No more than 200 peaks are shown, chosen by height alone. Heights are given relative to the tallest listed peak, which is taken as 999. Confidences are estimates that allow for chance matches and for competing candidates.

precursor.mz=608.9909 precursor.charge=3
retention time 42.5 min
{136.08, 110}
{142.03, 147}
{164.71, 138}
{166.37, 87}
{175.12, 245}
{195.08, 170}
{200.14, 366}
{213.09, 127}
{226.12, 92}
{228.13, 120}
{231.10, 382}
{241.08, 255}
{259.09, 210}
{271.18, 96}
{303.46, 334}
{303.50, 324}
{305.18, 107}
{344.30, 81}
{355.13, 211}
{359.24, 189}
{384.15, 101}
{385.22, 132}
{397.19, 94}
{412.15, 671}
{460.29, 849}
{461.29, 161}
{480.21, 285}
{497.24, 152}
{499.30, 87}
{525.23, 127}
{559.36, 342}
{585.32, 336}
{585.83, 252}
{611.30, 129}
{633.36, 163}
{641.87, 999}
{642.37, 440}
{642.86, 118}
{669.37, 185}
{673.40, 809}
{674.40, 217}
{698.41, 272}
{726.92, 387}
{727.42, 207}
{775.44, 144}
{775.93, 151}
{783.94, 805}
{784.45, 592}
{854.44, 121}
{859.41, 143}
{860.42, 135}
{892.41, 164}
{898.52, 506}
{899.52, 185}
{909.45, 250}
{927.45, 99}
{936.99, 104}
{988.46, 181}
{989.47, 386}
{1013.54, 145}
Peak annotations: 175.12 y1; 213.09 DP internal; 226.12 PQ internal; 231.10 a2; 241.08 b2-H2O; 259.09 b2; 271.18 y2-NH3; 355.13 b3-H2O; 359.24 y3; 385.22 IRD internal; 412.15 b4-H2O; 460.29 y4; 461.29 y4 13C; 525.23 b5-H2O; 559.36 y5; 585.32 y10++; 585.83 y10++ 13C; 633.36 y11-NH3++; 641.87 y11++; 642.37 y11++ 13C; 673.40 y6; 674.40 y6 13C; 698.41 y12++; 726.92 y13++; 727.42 y13++ 13C; 783.94 y14++; 784.45 y14++ 13C; 898.52 y8; 899.52 y8 13C; 909.45 b8-H2O; 927.45 b8; 1013.54 y9
Match: EENGLIRDPQNVTALR
Confidence: high
Mass error: +1.0 ppm
Matched intensity: 70%
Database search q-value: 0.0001
Neutral mass: 1823.951 Da
Order not fixed by the main ion series: P9-Q10, A14-L15

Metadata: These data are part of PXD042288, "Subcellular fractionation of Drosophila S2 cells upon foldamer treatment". Sample origin: Drosophila melanogaster. Experimental condition: material: cultured cells; medium: Schneider's Drosophila medium; time: 48 h. The proteins underwent trypsin digestion. Fragmentation: HCD; instrument: Q Exactive HF.